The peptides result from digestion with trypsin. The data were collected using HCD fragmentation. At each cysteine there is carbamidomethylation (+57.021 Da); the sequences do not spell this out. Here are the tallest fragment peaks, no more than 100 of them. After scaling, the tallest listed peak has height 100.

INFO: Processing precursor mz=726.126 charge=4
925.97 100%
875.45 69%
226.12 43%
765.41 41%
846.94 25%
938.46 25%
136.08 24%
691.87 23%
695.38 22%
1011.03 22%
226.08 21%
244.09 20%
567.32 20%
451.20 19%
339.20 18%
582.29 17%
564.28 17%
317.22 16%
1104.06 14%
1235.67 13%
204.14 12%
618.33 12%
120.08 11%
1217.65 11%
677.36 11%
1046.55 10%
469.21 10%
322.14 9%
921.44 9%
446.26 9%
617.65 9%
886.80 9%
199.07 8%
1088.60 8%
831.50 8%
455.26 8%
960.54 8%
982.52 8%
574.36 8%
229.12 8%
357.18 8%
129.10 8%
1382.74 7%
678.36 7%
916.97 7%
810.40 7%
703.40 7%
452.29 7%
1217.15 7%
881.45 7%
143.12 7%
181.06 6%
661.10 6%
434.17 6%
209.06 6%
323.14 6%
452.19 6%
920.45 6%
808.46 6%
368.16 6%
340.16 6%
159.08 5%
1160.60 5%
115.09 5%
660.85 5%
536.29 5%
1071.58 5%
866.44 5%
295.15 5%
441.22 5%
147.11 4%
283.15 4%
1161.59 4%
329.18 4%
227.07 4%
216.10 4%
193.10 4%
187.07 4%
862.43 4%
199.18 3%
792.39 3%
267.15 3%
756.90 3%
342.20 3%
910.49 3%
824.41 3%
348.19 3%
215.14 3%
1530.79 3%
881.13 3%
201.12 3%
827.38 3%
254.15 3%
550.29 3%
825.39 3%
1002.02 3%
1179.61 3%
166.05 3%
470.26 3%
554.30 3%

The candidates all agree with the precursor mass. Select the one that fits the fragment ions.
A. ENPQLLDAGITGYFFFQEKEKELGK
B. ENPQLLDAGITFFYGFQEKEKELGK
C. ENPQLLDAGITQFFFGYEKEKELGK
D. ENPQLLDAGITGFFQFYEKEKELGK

Select A (ENPQLLDAGITGYFFFQEKEKELGK). The b and y ion matches total 32 for A, 29 for B, 26 for C and 27 for D.

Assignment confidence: firm
Explained peaks: y15^2 at 925.97, y14^2 at 875.45, internal-PQ at 226.12, y12^2 at 765.41, y13^2 at 846.94, b9 at 938.46, immonium Y at 136.08, y11^2 at 691.87, b6 at 695.38, y17^2 at 1011.03, b2-H2O at 226.08, b2 at 244.09, internal-PQLLD at 567.32, b4-H2O at 451.20, internal-PQL at 339.20, b5 at 582.29, b5-H2O at 564.28, y3 at 317.22, y19^2 at 1104.06, y10 at 1235.67, y2 at 204.14, y10^2 at 618.33, immonium F at 120.08, y10-H2O at 1217.65, b6-H2O at 677.36, y18^2 at 1046.55, b4 at 469.21, internal-TGY at 322.14, b9-NH3 at 921.44, y4 at 446.26, y15^3 at 617.65, y23^3 at 886.80, y9 at 1088.60, y7 at 831.50, y8 at 960.54, y16^2 at 982.52, y5 at 574.36, internal-LD at 229.12, internal-LDAG at 357.18, y1-H2O at 129.10, y11 at 1382.74, y15-H2O^2 at 916.97, b7 at 810.40, y6 at 703.40, internal-PQLL at 452.29, y21^2 at 1217.15, b3-H2O at 323.14, b9-H2O at 920.45, internal-GYF at 368.16, internal-NPQ at 340.16, internal-TG at 159.08, y20^2 at 1160.60, y9-NH3^2 at 536.29, y9-NH3 at 1071.58, y14-H2O^2 at 866.44, internal-FF at 295.15, y1 at 147.11, internal-GITG at 329.18, b2-NH3 at 227.07, a2 at 216.10, internal-DA at 187.07, b22^3 at 862.43, b7-H2O at 792.39, internal-FF-CO at 267.15, y12-NH3^2 at 756.90, internal-LLD at 342.20, internal-IT at 215.14, internal-LD-CO at 201.12, y17-H2O^2 at 1002.02, internal-QLLD at 470.26, a5 at 554.30